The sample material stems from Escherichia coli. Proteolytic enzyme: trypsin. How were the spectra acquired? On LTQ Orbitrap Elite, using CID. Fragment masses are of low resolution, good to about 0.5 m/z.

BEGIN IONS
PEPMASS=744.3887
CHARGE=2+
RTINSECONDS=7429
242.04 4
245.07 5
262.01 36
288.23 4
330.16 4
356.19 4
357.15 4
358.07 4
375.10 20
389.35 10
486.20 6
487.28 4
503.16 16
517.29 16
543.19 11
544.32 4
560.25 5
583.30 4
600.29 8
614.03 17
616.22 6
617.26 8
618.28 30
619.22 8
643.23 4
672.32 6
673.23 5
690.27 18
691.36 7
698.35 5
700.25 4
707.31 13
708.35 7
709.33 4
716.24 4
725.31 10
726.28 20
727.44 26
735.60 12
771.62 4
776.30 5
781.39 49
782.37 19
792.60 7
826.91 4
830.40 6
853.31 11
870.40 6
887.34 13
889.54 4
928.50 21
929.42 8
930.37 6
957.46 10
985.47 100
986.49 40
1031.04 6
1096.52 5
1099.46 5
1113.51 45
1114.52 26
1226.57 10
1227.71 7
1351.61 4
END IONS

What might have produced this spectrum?
FNIQGFYTQTLR, near certain

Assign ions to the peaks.
mz,ion
288.23,y2
389.35,y3
517.29,y4
618.28,y5
781.39,y6
928.50,y7
985.47,y8
1113.51,y9
1226.57,y10
614.03,y10++
262.01,b2
375.10,b3
503.16,b4
560.25,b5
707.31,b6
870.40,b7
1099.46,b9
600.29,y5-H2O
1096.52,y9-NH3
245.07,b2-NH3
358.07,b3-NH3
486.20,b4-NH3
543.19,b5-NH3
690.27,b6-NH3
853.31,b7-NH3
735.60,p-H2O++
544.32,b5-NH3 iso1
619.22,y5 iso1
691.36,b6-NH3 iso1
708.35,b6 iso1
782.37,y6 iso1
929.42,y7 iso1
986.49,y8 iso1
1114.52,y9 iso1
1227.71,y10 iso1

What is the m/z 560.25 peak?
The peak at m/z 560.25 comes from b5, that is, the first 5 residues (FNIQG), charge 1+.

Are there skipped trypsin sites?
No missed sites.

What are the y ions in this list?
y2, y3, y4, y5, y6, y7, y8, y9 and y10.